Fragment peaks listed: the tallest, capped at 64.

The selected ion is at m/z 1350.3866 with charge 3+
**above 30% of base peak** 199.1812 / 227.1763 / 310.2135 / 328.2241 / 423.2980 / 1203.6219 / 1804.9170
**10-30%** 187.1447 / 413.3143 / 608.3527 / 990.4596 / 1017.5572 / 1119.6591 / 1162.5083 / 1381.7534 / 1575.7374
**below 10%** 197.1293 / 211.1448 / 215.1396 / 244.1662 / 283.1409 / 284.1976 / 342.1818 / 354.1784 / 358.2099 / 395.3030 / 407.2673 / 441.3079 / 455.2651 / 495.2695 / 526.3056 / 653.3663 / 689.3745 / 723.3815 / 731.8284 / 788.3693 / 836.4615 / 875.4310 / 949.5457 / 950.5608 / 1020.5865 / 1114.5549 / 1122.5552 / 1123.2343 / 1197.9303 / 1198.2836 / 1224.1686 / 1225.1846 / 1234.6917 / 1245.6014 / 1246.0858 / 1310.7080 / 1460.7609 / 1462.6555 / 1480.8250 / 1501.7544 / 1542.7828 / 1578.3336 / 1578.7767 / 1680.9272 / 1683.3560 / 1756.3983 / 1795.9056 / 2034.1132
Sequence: IITIPPFLAYGEDGDGKDIPGQASLVFDVALLDLHNPK
Match probability: 0.99
Molecular formula: C187H290N44O56
Precursor mass error: +4.5 ppm
Explained intensity: 74%
Organism: Homo sapiens
Measured neutral mass: 4048.138 Da
Residues the ladder does not order: P6-D15, G16-I19, P20-A23, S24-L25, P37-K38
Labelled peaks: b(3)-H2O 310.2135 | b(3) 328.2241 | b(2) 227.1763 | b(4)-H2O 423.2980 | a(2) 199.1812 | y(34)++ 1804.9170 | y(5) 608.3527 | y(12) 1381.7534 | y(19)++ 1017.5572 | internal IT-CO 187.1447 | a(4) 413.3143 | y(10) 1119.6591 | internal VAL 284.1976 | y(3) 358.2099 | y(8) 949.5457 | internal IPPF 455.2651 | y(19) 2034.1132 | y(9) 1020.5865 | y(7) 836.4615 | y(6) 723.3815 | internal IT 215.1396 | internal PPFLA 526.3056 | y(13) 1480.8250 | y(11) 1234.6917 | internal PGQ 283.1409 | internal PPF 342.1818 | y(4) 495.2695 | b(4) 441.3079 | y(2) 244.1662 | y(15) 1680.9272 | y(34)-H2O++ 1795.9056 | internal IT-H2O 197.1293 | y(33)++ 1756.3983 | y(23)++ 1224.1686 | internal PGQA 354.1784 | internal IP 211.1448

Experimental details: The sample derives from Homo sapiens. Protein cleavage by trypsin. Method used for fragmentation: HCD.